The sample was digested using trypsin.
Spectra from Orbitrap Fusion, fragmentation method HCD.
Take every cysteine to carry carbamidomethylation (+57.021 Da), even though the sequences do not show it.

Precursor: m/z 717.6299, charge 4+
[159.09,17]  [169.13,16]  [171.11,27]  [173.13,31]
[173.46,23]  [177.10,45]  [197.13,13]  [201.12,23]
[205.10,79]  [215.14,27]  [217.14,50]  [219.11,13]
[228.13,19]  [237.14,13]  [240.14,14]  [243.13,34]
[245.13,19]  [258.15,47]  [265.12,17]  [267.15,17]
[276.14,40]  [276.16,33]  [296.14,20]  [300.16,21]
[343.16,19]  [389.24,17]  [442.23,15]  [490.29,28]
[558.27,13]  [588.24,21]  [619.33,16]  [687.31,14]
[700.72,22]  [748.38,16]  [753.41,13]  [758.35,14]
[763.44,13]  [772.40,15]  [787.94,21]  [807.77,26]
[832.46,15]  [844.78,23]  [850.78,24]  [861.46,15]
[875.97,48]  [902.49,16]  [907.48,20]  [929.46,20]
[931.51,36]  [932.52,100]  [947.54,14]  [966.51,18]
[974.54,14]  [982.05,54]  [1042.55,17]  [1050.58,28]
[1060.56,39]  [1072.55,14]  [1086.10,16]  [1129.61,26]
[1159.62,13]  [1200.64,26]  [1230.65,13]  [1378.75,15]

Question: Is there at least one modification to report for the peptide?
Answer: No.

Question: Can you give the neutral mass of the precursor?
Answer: Evaluating 4 × (m/z − 1.00728) gives 2866.490 Da.

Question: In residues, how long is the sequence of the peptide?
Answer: Residues: 25.

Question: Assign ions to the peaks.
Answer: 276.16: y2; 389.24: y3; 490.29: y4; 619.33: y5; 748.38: y6; 861.46: y7; 974.54: y8; 1200.64: y10; 832.46: y14^2+; 875.97: y15^2+; 932.52: y16^2+; 982.05: y17^2+; 1050.58: y18^2+; 700.72: y18^3+; 1086.10: y19^2+; 1129.61: y20^2+; 753.41: y20^3+; 807.77: y21^3+; 850.78: y22^3+; 907.48: y24^3+; 205.10: b2; 258.15: y2-H2O; 237.14: y4-NH3^2+; 787.94: y13-H2O^2+; 177.10: a2; 169.13: internal VP-CO; 171.11: internal GI; 173.13: internal LS-CO; 197.13: internal VP; 201.12: internal LS; 215.14: internal TL; 243.13: internal IE; 296.14: internal SAH; 300.16: internal GIE

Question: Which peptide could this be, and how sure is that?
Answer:
- FGIEYSAHVLSAHRVPELLEETLEK (high, 99%)
Likely also present: GFAVEGTLEEIAAK (2+, m/z 717.88): 276.14: b3; 931.51: y9; 1060.56: y10; 1159.62: y11